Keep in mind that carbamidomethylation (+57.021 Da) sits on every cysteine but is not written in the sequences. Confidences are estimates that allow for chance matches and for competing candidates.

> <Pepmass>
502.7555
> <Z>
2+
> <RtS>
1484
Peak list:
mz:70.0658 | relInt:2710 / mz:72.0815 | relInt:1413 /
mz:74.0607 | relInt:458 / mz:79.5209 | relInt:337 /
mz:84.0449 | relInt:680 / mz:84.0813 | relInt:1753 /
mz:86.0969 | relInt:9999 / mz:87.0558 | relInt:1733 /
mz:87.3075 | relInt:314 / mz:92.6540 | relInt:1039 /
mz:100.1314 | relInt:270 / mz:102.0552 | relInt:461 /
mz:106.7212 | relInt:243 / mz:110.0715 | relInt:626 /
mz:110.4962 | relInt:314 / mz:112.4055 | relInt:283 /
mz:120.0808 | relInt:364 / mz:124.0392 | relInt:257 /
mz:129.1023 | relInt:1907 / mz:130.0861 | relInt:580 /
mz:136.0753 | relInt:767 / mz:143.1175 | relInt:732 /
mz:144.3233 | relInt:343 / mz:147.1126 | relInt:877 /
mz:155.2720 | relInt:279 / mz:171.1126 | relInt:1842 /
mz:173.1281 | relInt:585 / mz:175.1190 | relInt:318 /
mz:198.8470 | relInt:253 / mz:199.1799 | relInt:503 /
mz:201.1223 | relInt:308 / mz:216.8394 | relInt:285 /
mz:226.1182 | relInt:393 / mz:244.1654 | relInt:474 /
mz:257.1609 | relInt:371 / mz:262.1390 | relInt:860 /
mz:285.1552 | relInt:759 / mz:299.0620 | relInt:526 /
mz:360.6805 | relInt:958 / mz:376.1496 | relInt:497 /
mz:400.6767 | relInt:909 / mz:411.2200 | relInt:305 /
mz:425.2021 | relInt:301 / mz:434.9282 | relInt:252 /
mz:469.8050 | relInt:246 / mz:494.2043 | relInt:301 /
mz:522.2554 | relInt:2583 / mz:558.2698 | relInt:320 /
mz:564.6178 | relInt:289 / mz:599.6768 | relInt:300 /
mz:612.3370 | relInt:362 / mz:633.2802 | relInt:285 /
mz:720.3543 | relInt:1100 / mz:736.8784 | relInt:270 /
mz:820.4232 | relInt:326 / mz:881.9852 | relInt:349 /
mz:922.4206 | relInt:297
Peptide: IGNPTPYDK
P(correct): 99%
Chemical formula: C45H69N11O15
Bond coverage: 6 of 8
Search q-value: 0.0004
Protein: Replication protein A subunit (RPA1, A0A671U3L2)
Position in protein: 111-119
Taxon: Sparus aurata
Observed mass: 1003.496 Da
Assigned peaks:
immonium P 70.0658
immonium T 74.0607
immonium K-NH3 84.0813
immonium L/I 86.0969
immonium N 87.0558
y(1)-H2O 129.1023
y(1)-NH3 130.0861
immonium Y 136.0753
a(2) 143.1175
y(1) 147.1126
b(2) 171.1126
a(3) 257.1609
y(2) 262.1390
b(3) 285.1552
y(6)²⁺ 360.6805
internal PYD 376.1496
y(3) 425.2021
y(4) 522.2554
y(6) 720.3543

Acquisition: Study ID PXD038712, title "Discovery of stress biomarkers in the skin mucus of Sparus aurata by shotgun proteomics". Organism of origin: Sparus aurata. Experimental condition: material: skin mucus; treatment: hypoxia. Digestion protease: trypsin. Instrument | Q Exactive.